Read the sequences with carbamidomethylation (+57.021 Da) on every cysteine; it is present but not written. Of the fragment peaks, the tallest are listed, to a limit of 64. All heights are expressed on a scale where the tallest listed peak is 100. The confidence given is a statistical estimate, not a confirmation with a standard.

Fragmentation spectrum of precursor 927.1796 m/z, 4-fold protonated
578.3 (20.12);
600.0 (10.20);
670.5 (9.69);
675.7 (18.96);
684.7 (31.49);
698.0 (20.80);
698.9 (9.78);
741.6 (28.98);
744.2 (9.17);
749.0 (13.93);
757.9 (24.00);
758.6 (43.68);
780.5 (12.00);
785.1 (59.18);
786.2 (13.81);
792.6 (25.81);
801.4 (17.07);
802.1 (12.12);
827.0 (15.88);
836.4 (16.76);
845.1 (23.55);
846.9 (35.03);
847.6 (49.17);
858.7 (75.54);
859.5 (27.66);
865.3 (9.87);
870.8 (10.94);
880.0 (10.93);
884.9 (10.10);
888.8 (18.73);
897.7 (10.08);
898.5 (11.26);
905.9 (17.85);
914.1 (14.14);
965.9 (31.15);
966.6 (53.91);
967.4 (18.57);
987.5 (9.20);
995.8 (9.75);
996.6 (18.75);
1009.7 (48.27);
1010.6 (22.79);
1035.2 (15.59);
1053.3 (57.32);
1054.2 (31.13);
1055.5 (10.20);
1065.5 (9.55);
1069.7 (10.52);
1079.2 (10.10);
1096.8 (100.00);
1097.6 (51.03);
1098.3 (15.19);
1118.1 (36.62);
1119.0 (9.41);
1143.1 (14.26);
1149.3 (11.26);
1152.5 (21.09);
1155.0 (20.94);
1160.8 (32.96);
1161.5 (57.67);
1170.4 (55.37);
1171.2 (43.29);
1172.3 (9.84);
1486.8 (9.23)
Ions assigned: 578.3 = y5; 698.0 = y13(2+); 741.6 = y14(2+) +S; 785.1 = y15(2+) +S; 858.7 = y16(2+) +F; 965.9 = y18(2+) +SQ; 1009.7 = y19(2+) +S; 1053.3 = y20(2+) +S; 1096.8 = y21(2+) +S; 1170.4 = y22(2+) +F; 780.5 = y22(3+); 1160.8 = y33(3+); 865.3 = b8; 1065.5 = b10 +LS; 1152.5 = b11 +S; 684.7 = b13(2+) +SQ; 757.9 = b14(2+) +F; 801.4 = b15(2+) +S; 845.1 = b16(2+) +S; 888.8 = b17(2+) +S; 1069.7 = b20(2+) +SQF; 1486.8 = a14
Putative peptide: LLEGEDAHLSSSQFSSSSQFSSGSQSSRDVTSTNR (near certain)
PTMs: none; Calculated monoisotopic mass: 3704.6786 Da; Precursor mass error: +2.9 ppm; Share of listed intensity explained: 45%; Precursor neutral mass: 3704.689 Da; Stretches of unproven order: E3-H8, L9-S10, S12-Q13, S18-Q19, G23-V30, T31-R35

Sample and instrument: This sample is of Mus musculus origin. The sample: treatment: pulsed SILAC heavy lysine diet. Digestion was done with trypsin. The experiment used CID for fragmentation. Fragment m/z values are accurate only to about 0.5.